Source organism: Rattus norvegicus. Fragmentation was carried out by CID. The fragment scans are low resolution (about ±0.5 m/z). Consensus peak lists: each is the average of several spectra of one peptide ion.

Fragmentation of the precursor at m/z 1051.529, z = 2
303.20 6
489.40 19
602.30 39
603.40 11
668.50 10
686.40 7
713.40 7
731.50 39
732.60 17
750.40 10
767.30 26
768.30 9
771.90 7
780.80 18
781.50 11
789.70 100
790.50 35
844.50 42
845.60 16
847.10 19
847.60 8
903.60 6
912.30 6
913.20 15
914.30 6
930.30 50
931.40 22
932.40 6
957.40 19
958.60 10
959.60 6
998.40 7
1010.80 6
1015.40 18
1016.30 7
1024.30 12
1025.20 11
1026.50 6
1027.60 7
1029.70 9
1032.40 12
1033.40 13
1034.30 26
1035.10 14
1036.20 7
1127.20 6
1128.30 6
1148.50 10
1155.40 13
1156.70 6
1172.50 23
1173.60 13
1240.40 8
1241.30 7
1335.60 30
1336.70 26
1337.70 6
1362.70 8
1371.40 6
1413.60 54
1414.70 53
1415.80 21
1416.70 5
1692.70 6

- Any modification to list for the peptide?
  The answer is yes: cyclisation to pyroglutamate on Q1.

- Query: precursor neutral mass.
  2101.043 Da, from (m/z − 1.00728) × 2.

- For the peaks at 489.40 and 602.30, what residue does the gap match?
  Delta = 112.90; match: leucine or isoleucine (L/I) (residue mass 113.08).

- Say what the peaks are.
  y(2) 303.20
y(4) 489.40
y(5) 602.30
y(6) 731.50
y(7) 844.50
y(8) 957.40
y(10) 1172.50
y(11) 1335.60
y(11)²⁺ 668.50
y(13)²⁺ 789.70
y(14) 1692.70
y(14)²⁺ 847.10
y(15)²⁺ 903.60
b(7) 767.30
b(8) 930.30
b(12) 1371.40
y(6)-H2O 713.40
y(9)-H2O 1026.50
y(9)-NH3 1027.60
b(7)-NH3 750.40
b(8)-H2O 912.30
b(8)-NH3 913.20
b(11)-H2O 1240.40
y(5)+i 603.40
y(6)+i 732.60
b(7)+i 768.30
y(7)+i 845.60
b(8)-NH3+i 914.30
b(8)+i 931.40
y(8)+i 958.60
y(10)+i 1173.60
b(11)-H2O+i 1241.30
y(11)+i 1336.70

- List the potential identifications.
  Q[-17.0265]GQIDNQYQSLLELGEKR (confidence 99%)

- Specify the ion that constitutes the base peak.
  The peak at m/z 789.70 is the ion y(13)²⁺, which here means the last 13 residues (NQYQSLLELGEKR), charge 2+.